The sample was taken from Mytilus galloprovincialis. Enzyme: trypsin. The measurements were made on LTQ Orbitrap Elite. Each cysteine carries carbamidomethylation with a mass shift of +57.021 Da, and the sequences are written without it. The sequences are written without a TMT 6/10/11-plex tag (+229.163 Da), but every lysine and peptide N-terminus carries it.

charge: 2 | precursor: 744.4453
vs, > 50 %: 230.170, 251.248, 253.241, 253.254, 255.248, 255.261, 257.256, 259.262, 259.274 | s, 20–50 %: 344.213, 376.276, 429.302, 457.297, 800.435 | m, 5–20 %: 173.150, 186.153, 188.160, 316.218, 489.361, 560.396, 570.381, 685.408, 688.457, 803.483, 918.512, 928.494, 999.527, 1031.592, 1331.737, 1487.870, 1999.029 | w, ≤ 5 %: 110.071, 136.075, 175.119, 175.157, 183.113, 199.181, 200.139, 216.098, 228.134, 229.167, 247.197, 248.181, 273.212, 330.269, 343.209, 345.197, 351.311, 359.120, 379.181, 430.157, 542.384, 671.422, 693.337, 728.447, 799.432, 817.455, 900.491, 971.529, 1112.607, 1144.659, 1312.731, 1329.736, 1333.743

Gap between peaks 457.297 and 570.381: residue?
Subtraction gives 113.084, which matches the residue mass of leucine or isoleucine (L/I) (113.084).

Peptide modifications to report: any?
Yes, it is modified: deamidation on N4.

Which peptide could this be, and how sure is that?
NIIN(deam)DQALK, probability 99%

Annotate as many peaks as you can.
230.170 is cleaved tag, 344.213 is b1, 376.276 is y1, 800.435 is b5, 457.297 is b2, 429.302 is a2, 685.408 is b4, 928.494 is b6, 489.361 is y2, 316.218 is a1, 688.457 is y4, 570.381 is b3, 918.512 is y6, 560.396 is y3, 803.483 is y5, 999.527 is b7, 1031.592 is y7, 971.529 is a7, 900.491 is y6-H2O, 430.157 is internal N(deam)DQA, 671.422 is y4-NH3, 359.120 is internal N(deam)DQ, 1112.607 is b8, 542.384 is a3

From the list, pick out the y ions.
y1, y2, y3, y4, y5, y6 and y7.

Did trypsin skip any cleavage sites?
No.